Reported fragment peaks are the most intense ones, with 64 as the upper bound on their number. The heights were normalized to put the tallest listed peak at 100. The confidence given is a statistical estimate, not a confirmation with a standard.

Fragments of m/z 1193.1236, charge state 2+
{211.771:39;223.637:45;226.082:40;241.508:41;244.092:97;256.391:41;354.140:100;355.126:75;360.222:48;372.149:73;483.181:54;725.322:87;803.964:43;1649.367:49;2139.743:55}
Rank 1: EQNEQIIELLQQFVNQAAAKA 0.60
Observed mass: 2384.233 Da
Fragment annotation:
int NE-H2O: 226.082
int NE: 244.092
b3-H2O: 354.140
b3-NH3: 355.126
y4: 360.222
b3: 372.149
b4-H2O: 483.181
b6-NH3: 725.322

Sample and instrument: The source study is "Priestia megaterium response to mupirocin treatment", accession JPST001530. The origin of the sample is Priestia megaterium NBRC 15308 = ATCC 14581. Recorded for this sample: strain: NBRC 15308 (ATCC 14581). Proteins were proteolysed with trypsin. What were the spectra measured on? Q Exactive.